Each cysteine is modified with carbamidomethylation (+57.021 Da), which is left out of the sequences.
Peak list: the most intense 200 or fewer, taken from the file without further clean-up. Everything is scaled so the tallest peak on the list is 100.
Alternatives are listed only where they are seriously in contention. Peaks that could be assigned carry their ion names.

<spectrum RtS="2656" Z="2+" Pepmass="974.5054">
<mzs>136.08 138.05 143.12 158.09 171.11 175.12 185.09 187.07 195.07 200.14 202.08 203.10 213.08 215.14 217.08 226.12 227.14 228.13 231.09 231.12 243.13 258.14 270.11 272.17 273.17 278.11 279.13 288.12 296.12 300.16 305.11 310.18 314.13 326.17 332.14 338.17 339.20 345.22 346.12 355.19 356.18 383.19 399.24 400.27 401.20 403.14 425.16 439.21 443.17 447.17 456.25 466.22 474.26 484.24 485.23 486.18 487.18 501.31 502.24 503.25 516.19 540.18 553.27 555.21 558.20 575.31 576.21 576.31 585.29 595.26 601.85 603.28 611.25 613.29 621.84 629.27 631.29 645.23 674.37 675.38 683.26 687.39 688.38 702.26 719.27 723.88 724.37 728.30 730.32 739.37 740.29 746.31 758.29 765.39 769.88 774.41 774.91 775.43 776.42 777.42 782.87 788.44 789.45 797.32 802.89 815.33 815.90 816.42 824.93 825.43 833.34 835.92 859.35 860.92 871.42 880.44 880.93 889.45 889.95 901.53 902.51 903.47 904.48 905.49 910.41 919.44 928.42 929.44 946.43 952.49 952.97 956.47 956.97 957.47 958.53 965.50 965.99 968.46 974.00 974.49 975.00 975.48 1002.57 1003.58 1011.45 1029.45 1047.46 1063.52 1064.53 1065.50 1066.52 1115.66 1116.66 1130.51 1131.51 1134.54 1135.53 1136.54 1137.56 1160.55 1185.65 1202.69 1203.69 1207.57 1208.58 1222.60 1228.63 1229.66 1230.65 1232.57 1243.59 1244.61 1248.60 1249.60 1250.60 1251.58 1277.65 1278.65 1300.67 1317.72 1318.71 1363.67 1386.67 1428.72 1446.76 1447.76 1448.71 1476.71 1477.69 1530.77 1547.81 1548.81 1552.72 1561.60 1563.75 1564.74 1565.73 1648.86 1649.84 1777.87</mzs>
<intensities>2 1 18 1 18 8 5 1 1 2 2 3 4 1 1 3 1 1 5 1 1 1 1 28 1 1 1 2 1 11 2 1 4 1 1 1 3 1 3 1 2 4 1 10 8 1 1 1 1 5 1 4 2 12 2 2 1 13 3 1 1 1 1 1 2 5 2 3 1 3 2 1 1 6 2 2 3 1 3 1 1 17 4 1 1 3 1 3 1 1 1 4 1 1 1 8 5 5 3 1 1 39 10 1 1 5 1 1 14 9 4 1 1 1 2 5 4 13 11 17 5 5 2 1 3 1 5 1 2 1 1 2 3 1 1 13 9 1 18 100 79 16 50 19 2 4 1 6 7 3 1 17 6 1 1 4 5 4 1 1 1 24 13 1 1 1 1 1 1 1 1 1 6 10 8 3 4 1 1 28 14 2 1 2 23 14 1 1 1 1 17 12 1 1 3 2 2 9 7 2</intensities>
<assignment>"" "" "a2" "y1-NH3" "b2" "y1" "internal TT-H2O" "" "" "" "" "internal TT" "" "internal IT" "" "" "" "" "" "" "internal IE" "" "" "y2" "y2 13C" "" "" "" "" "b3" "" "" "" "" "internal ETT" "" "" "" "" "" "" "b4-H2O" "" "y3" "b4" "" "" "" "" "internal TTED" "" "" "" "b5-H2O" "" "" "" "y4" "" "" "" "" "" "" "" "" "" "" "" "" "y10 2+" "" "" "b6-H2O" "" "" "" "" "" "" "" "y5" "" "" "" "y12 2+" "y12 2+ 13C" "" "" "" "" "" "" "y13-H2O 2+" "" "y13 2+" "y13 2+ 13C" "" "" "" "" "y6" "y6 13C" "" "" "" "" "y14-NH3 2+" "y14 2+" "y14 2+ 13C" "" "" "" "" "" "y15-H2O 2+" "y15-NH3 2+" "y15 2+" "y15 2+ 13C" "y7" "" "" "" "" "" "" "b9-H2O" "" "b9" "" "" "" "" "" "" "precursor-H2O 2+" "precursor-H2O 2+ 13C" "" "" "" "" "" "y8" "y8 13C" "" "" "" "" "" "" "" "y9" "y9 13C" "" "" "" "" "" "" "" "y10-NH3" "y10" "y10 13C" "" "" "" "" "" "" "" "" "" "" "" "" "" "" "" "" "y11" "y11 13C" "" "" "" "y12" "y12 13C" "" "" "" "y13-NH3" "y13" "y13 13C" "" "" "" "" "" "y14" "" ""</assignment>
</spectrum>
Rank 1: GIETTEDSITITWTKPR [99%]
Modifications: none
Elemental formula: C85H138N22O30
Calculated monoisotopic mass: 1946.9949 Da
Bonds covered: 15 of 16
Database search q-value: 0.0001
Protein's organism: Psylliodes chrysocephalus
Residues whose order the peaks leave open: G1-I2

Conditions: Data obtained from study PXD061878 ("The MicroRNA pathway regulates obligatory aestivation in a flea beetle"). The sample comes from Psylliodes chrysocephalus. Sample conditions: material: whole body, adult females (pool of 4). Digestion enzyme: trypsin. The spectra come from Q Exactive, and fragmentation was by HCD.